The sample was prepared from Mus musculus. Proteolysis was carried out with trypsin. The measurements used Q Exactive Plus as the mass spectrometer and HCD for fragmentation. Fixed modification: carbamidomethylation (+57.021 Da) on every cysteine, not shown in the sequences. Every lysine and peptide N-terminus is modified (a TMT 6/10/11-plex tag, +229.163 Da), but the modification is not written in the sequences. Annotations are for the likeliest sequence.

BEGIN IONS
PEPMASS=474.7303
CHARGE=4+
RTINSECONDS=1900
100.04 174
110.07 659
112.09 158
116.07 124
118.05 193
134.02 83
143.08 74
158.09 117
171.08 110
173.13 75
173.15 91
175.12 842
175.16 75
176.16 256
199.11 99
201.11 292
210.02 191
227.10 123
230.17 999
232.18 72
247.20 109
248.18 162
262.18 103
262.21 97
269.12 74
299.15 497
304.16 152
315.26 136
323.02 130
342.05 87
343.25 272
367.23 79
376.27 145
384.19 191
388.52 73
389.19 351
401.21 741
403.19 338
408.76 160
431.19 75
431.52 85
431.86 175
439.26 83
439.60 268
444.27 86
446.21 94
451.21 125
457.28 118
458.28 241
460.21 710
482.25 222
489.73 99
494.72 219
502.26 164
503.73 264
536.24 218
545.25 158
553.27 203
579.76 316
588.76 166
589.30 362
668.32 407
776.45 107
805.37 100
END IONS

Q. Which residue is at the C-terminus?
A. Arginine (R)

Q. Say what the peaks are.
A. 175.12 y1, 304.16 y2, 401.21 y3, 201.11 y3++, 502.26 y4, 589.30 y5, 367.23 b1, 482.25 b2, 668.32 b4, 805.37 b5, 403.19 b5++, 460.21 b6++, 503.73 b7++, 158.09 y1-NH3, 384.19 y3-NH3, 451.21 b6-H2O++, 494.72 b7-H2O++, 545.25 b8-H2O++, 588.76 b9-H2O++, 199.11 TP internal, 227.10 PE internal, 110.07 imm H, 112.09 imm R-NH3, 230.17 intact tag

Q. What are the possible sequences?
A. HDADHNSTSLSTPER (0.99)

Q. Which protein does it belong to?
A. PMS1 homolog 1, mismatch repair system component (Pms1, Q8K119), residues 243 to 257.

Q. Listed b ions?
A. b1, b2, b4, b5, b6 and b7.

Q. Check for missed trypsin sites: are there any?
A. No, none.